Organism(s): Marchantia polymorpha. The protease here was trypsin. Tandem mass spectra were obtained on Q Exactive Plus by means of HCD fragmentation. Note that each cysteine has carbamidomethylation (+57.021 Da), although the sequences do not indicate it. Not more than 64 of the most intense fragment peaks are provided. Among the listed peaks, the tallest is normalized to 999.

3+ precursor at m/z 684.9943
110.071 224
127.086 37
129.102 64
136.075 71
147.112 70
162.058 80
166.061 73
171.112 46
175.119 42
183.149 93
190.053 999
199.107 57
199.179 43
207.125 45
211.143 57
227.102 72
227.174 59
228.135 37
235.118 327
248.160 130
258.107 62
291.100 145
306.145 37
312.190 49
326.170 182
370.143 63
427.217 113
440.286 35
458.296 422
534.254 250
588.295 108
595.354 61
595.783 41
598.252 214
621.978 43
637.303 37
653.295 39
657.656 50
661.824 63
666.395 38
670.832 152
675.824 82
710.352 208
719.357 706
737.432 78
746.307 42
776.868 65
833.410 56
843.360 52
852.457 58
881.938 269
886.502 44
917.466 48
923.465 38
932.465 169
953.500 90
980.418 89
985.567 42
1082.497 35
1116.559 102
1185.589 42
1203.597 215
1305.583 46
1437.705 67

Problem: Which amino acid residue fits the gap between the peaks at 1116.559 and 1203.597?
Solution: Gap 87.038: serine (S), residue mass 87.032.

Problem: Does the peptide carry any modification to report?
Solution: Yes, it bears acetylation on the N-terminus and oxidation on M1.

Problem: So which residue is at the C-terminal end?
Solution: K, lysine.

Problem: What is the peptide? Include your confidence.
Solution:
1) [Acetyl]-M[Oxidation]TPIDPHSYTDAAHPLTK - almost certain, 99%

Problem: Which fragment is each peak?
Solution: 147.112 is y1+, 248.160 is y2+, 458.296 is y4+, 595.354 is y5+, 666.395 is y6+, 737.432 is y7+, 852.457 is y8+, 953.500 is y9+, 1116.559 is y10+, 1203.597 is y11+, 670.832 is y12++, 1437.705 is y13+, 719.357 is y13++, 776.868 is y14++, 833.410 is y15++, 881.938 is y16++, 588.295 is y16+++, 932.465 is y17++, 621.978 is y17+++, 190.053 is b1+, 291.100 is b2+, 129.102 is y1-H2O+, 440.286 is y4-H2O+, 1185.589 is y11-H2O+, 661.824 is y12-H2O++, 710.352 is y13-H2O++, 923.465 is y17-H2O++, 227.102 is b2-CH4SO+, 370.143 is b3-H2O+, 598.252 is b5-H2O+, 162.058 is a1+, 171.112 is int TP-CO, 183.149 is int PI-CO, 199.107 is int TP, 207.125 is int PH-CO, 211.143 is int PI, 235.118 is int PH, 258.107 is int DAA, 312.190 is int TPI, 326.170 is int PID, 427.217 is int TPID, 110.071 is H immonium, 136.075 is Y immonium